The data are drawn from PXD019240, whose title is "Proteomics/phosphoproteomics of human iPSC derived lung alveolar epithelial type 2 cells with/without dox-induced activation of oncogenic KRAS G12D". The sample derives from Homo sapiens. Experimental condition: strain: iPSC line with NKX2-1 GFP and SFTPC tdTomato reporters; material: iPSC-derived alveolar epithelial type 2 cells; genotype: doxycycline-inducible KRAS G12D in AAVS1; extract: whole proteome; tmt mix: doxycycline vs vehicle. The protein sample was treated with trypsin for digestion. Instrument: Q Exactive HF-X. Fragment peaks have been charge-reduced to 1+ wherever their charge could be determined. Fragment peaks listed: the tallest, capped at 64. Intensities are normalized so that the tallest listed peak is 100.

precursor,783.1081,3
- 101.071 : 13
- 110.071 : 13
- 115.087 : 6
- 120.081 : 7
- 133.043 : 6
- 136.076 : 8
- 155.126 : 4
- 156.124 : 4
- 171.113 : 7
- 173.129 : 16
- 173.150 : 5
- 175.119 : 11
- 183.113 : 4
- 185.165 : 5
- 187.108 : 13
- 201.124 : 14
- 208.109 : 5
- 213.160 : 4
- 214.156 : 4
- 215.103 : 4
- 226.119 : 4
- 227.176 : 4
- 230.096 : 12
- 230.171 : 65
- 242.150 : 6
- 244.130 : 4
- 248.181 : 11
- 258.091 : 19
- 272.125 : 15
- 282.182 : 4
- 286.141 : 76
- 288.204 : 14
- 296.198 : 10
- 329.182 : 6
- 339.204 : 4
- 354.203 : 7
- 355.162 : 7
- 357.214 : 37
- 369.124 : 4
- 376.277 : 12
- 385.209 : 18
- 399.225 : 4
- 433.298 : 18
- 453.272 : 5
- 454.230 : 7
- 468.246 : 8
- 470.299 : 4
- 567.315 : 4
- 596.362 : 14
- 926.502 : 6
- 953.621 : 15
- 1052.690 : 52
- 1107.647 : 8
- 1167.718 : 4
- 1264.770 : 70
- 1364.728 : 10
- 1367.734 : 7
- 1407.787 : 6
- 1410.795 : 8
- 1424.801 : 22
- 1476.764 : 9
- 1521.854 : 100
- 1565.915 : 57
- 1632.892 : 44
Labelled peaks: 376.277 [y1]; 433.298 [y2]; 596.362 [y3]; 953.621 [y4]; 1052.690 [y5]; 1167.718 [y6]; 1264.770 [y7]; 1424.801 [y8]; 1521.854 [y9]; 171.113 [b2]; 286.141 [b3]; 385.209 [b4]; 1632.892 [y10-NH3]; 567.315 [b6-H2O]; 357.214 [a4]; 173.129 [int(IS-CO)]; 183.113 [int(IS-H2O)]; 185.165 [int(VI-CO)]; 187.108 [int(DV-CO)]; 201.124 [int(IS)]; 213.160 [int(VI)]; 214.156 [int(IQ-CO)]; 215.103 [int(DV)]; 226.119 [int(QP)]; 230.096 [int(PC(cam)-CO)]; 242.150 [int(IQ)]; 258.091 [int(PC(cam))]; 272.125 [int(GDV)]; 329.182 [int(SIQ)]; 339.204 [int(IQP)]; 926.502 [int(PC(cam)PDVK(tmt))]; 101.071 [imm(Q)]; 133.043 [imm(C(cam))]; 136.076 [imm(Y)]; 230.171 [cleaved tag]
Likeliest peptide: LGDVISIQPC(cam)PDVK(tmt)YGK(tmt)
Estimated confidence: 0.99
Chemical formula: C100[13C]8H177N23[15N]2O30S | Backbone bonds with an ion: 12 of 16 | Source protein: Transitional endoplasmic reticulum ATPase (VCP, P55072) | Residues: 96-112 | Observed mass: 2346.302 Da | Order not shown by the fragments: L1-G2, I5-Q8